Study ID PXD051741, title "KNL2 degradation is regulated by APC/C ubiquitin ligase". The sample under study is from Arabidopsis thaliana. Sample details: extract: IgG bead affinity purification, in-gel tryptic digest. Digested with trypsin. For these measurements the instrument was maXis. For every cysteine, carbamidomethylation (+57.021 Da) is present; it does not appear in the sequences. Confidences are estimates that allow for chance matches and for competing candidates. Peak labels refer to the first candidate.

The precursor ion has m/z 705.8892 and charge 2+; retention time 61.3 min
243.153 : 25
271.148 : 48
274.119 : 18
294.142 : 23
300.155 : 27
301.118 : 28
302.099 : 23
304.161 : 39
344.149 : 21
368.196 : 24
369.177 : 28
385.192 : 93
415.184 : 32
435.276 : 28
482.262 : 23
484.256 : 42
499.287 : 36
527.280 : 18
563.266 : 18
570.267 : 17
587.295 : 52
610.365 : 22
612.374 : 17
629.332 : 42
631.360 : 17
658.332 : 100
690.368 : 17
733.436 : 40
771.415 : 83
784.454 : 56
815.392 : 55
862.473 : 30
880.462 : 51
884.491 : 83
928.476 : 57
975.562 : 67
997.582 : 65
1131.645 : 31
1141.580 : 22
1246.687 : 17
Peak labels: [(304.161, "y2"), (587.295, "y4"), (658.332, "y5"), (771.415, "y6"), (884.491, "y7"), (997.582, "y8"), (499.287, "y8++"), (301.118, "b4"), (527.280, "b6"), (570.267, "y4-NH3"), (300.155, "int(EGL)")]
Potential peptides:
#1 GGEGLLLIAPWER (99%)
Modifications: none
Monoisotopic mass: 1409.7667 Da
Precursor error: -2.0 ppm
Matched intensity: 36%
Neutral mass: 1409.764 Da
Order not fixed by the main ion series: G1-G4, P10-W11, E12-R13